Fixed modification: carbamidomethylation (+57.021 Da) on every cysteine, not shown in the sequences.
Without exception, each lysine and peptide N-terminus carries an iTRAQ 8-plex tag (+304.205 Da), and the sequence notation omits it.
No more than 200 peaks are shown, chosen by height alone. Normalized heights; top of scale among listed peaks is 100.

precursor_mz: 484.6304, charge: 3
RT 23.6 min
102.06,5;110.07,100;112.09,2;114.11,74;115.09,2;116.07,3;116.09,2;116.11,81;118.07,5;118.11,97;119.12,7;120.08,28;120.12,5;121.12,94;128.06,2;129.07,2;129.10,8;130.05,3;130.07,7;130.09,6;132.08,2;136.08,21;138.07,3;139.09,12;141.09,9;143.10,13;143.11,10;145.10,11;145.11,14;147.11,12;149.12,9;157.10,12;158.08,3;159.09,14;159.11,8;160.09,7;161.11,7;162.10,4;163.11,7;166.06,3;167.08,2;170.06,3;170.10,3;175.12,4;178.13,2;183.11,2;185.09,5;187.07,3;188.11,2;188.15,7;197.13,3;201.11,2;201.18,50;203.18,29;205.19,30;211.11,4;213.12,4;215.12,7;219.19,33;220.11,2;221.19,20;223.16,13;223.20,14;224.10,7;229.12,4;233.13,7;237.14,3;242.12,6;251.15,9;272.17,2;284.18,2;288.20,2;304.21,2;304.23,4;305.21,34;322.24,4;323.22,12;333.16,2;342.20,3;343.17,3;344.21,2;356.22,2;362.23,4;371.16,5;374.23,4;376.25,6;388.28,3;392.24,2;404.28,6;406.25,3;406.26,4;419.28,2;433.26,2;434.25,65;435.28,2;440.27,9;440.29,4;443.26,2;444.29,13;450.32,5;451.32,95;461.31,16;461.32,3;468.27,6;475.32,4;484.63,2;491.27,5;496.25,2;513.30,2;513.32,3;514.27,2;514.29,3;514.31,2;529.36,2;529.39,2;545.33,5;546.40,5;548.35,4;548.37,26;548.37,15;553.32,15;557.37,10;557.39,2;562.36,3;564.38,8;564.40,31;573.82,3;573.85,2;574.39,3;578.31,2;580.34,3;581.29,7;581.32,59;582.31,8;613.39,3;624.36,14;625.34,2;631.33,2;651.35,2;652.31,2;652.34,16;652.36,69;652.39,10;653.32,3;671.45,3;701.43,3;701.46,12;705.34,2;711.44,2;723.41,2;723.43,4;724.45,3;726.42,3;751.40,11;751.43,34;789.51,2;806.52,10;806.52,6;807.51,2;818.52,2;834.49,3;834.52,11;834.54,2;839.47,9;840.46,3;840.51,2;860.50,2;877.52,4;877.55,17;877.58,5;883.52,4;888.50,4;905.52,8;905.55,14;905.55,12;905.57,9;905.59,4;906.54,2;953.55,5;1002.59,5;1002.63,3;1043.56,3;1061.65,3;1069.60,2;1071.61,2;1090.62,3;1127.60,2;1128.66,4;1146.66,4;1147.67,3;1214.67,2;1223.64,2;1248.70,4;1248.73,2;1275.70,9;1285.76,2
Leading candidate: EFAVHLK, probability 99%
Mods: only the fixed ones
Calculated monoisotopic mass: 1450.8758 Da
Error: -4.4 ppm
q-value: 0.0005
Taxon: Felis catus
Measured neutral mass: 1450.869 Da
Stretches of unproven order: none
Fragment assignments: 110.07 is immonium H, 118.11 is reporter ion, 451.32 is y1, 121.12 is reporter ion, 116.11 is reporter ion, 114.11 is reporter ion, 652.36 is b3, 434.25 is b1, 581.32 is b2, 751.43 is b4, 305.21 is cleaved tag, 564.40 is y2, 553.32 is a2, 624.36 is a3, 701.46 is y3, 119.12 is reporter ion, 120.12 is reporter ion, 102.06 is immonium E, 723.43 is a4, 406.26 is a1, 888.50 is b5, 484.63 is p^3, 860.50 is a5

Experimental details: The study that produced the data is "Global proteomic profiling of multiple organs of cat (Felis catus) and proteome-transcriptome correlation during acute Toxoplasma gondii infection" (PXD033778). Species sampled: Felis catus. The protease here was trypsin. The spectra were recorded on TripleTOF 5600.